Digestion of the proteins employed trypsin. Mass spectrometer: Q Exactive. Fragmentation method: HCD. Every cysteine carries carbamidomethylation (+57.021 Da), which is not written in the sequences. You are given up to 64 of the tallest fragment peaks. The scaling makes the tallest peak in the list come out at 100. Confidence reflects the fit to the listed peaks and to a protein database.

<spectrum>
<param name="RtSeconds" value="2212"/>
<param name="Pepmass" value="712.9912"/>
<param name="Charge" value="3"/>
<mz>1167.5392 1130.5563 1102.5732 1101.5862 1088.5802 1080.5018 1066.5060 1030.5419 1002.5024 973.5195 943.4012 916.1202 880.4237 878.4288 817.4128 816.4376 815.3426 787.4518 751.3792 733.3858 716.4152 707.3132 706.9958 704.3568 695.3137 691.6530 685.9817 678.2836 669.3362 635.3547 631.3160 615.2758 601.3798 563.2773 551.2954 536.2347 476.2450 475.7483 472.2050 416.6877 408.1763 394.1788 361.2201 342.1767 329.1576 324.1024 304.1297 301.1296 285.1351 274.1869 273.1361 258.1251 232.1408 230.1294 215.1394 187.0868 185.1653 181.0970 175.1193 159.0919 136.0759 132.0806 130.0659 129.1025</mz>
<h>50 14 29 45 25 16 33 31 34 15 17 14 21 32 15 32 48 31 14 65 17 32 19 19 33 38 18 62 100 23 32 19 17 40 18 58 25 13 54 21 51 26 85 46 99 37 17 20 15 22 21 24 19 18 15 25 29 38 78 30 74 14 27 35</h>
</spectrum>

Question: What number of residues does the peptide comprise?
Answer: 18 residues in total.

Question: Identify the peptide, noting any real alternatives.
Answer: RGDYADHQQWM[Oxidation]GLSDSVR
Reliability: 99%

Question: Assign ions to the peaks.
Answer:
329.1576  b_3
361.2201  y_3
175.1193  y_1
136.0759  Y immonium
733.3858  y_7
678.2836  b_6
536.2347  b_9++
472.2050  b_8++
408.1763  b_7++
815.3426  b_7
563.2773  y_5
691.6530  precursor-CH4SO+++
1002.5024  y_9-CH4SO
1066.5060  y_9
707.3132  precursor-NH3+++
159.0919  W immonium
476.2450  y_4
274.1869  y_2
273.1361  y_5-H2O++
880.4237  y_8
706.9958  precursor-H2O+++
943.4012  b_8
1130.5563  y_10-CH4SO